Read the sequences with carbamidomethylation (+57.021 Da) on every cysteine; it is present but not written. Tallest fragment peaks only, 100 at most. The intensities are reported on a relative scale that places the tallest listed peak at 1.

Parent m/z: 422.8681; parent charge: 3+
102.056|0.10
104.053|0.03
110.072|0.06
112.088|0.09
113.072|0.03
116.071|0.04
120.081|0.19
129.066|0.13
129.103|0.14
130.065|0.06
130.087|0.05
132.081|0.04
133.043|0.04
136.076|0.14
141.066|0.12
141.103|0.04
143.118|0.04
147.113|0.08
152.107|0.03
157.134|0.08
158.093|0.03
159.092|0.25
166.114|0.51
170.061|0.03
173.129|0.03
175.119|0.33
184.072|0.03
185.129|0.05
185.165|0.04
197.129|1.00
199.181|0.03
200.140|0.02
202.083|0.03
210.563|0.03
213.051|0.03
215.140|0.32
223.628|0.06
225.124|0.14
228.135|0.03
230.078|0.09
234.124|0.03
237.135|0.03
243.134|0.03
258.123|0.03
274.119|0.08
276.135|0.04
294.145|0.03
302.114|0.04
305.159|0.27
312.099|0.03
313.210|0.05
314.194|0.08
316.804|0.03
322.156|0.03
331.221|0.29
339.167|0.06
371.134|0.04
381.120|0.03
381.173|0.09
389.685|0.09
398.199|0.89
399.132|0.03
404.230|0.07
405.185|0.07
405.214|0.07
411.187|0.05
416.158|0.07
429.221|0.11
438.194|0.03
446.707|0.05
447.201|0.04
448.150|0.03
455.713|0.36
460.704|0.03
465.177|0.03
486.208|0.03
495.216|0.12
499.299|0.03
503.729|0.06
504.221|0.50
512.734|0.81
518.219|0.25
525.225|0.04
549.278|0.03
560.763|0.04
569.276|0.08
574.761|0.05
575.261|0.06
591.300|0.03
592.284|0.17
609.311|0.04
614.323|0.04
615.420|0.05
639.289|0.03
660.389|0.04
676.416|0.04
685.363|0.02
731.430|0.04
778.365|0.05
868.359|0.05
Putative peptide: ELNDWYDRR (99%)
Mods: none
Elemental formula: C55H79N17O18
Precursor mass error: +2.8 ppm
Matched intensity: 61%
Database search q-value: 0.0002
From protein: Clathrin light chain (LOC116291956, A0A6P8HQW3)
Position in protein: 123-131
Precursor neutral mass: 1265.582 Da
Stretches of unproven order: none
What each peak is:
a1: 102.056
R-NH3 immonium: 112.088
Y immonium: 136.076
y1-NH3: 158.093
W immonium: 159.092
y2 2+: 166.114
y1: 175.119
int. LN-CO: 200.140
int. ND-CO: 202.083
a2: 215.140
y3 2+: 223.628
b2-H2O: 225.124
int. LN: 228.135
int. ND: 230.078
b2: 243.134
int. DW-CO: 274.119
int. DW: 302.114
y4 2+: 305.159
y2-H2O: 313.210
y2-NH3: 314.194
y2: 331.221
b3-H2O: 339.167
y5-NH3 2+: 389.685
y5 2+: 398.199
int. NDW: 416.158
y3-NH3: 429.221
y6-H2O 2+: 446.707
y6-NH3 2+: 447.201
y6 2+: 455.713
int. DWY: 465.177
y7-H2O 2+: 503.729
y7-NH3 2+: 504.221
y7 2+: 512.734
y8-NH3 2+: 560.763
y8 2+: 569.276
y4-H2O: 591.300
y4-NH3: 592.284
y4: 609.311
y5-NH3: 778.365

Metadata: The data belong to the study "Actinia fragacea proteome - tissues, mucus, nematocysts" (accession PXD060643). The sample was sourced from Actinia fragacea. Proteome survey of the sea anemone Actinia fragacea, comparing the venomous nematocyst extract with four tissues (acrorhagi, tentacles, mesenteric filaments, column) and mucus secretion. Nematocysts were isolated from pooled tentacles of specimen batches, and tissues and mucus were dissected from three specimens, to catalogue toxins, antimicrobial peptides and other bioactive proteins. Conditions of this sample: extract: SDT buffer protein extract, trypsin digest. Digest: trypsin. Fragmentation by HCD; spectra measured on Q Exactive HF.